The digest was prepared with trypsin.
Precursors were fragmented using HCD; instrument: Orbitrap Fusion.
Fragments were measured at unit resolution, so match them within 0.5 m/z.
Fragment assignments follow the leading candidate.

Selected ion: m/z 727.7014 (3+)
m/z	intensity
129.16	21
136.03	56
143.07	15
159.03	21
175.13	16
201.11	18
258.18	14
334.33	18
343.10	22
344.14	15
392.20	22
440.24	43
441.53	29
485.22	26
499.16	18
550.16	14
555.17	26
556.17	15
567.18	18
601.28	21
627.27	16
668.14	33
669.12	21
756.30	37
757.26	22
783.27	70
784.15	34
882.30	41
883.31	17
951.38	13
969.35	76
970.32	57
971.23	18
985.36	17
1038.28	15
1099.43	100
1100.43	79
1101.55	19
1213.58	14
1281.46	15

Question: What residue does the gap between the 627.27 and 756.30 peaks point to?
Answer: Gap 129.03: glutamate (E), residue mass 129.04.

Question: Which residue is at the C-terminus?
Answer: Arginine (R)

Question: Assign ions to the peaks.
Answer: 175.13: y1 +R | 440.24: y3 +HQ | 555.17: y4 +D | 668.14: y5 +L | 783.27: y6 +D | 392.20: y6^2 | 882.30: y7 +V | 969.35: y8 +S | 485.22: y8^2 | 258.18: b2 +TR | 499.16: b4 +LQ | 627.27: b5 +Q | 756.30: b6 +E | 1099.43: b9 +LDD | 550.16: b9^2 | 951.38: y8-H2O | 1281.46: b11-H2O | 343.10: a3 | 784.15: y6 13C | 883.31: y7 13C | 970.32: y8 13C | 1100.43: b9 13C

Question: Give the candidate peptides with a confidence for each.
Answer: TRLQQELDDISVDLDHQR (99%)